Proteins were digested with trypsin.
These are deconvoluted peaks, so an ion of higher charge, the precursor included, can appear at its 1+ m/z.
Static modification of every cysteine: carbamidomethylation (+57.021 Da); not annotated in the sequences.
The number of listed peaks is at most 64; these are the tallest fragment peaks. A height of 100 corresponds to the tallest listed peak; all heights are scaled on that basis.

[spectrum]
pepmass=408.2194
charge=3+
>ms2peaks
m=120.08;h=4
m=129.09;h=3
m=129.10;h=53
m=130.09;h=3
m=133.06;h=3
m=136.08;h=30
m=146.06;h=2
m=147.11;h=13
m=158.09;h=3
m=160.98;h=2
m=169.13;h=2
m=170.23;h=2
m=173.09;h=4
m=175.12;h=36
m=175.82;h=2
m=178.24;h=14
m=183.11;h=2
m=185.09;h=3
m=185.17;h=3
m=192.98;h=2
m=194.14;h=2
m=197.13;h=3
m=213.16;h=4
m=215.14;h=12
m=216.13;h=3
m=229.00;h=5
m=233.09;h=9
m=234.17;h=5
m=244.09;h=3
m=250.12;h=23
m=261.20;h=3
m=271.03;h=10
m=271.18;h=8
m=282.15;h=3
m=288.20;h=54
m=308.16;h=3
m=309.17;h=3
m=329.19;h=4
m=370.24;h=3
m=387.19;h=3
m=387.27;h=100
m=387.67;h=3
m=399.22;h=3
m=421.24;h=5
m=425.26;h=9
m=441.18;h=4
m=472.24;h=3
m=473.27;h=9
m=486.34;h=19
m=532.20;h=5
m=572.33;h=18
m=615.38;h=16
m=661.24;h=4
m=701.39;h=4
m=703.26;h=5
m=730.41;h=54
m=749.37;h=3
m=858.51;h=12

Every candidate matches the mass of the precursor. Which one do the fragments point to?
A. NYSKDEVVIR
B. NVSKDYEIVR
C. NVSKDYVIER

A - NYSKDEVVIR.

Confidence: 99%
Labelled peaks: 136.08 is immonium Y; 158.09 is y1-NH3; 175.12 is y1; 185.17 is internal VI-CO; 194.14 is y3++; 213.16 is internal VI; 216.13 is internal SK; 250.12 is a2; 271.18 is y2-NH3; 288.20 is y2; 387.27 is y3; 421.24 is y7-NH3++; 472.24 is internal KDEV; 473.27 is y8++; 486.34 is y4; 615.38 is y5; 730.41 is y6; 858.51 is y7